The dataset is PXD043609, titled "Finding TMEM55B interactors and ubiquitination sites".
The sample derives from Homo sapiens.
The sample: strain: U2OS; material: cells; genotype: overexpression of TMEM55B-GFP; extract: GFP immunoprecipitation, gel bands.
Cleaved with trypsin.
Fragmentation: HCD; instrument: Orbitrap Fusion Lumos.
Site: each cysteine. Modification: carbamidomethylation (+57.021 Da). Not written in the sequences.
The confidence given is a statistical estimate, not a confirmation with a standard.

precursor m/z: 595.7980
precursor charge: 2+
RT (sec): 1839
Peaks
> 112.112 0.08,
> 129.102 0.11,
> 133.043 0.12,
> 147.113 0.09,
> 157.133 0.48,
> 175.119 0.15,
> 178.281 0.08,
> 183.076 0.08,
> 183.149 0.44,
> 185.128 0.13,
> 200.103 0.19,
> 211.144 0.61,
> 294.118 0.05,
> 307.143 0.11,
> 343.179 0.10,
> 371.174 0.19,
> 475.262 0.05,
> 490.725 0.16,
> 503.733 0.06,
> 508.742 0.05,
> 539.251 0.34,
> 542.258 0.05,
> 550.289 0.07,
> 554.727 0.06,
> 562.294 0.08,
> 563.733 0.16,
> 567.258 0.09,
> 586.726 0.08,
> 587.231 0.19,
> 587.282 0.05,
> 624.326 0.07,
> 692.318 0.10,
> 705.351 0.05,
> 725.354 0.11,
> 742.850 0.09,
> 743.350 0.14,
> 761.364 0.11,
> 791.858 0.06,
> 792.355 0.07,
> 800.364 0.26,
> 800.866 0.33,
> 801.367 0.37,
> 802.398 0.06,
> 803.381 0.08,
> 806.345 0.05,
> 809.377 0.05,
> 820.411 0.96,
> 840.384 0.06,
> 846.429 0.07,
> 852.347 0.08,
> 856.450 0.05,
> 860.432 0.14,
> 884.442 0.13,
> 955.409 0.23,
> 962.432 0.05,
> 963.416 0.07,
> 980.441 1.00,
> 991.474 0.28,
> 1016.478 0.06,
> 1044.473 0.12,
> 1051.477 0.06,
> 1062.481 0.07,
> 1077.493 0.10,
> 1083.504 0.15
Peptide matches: unknown
Neutral mass: 1189.581 Da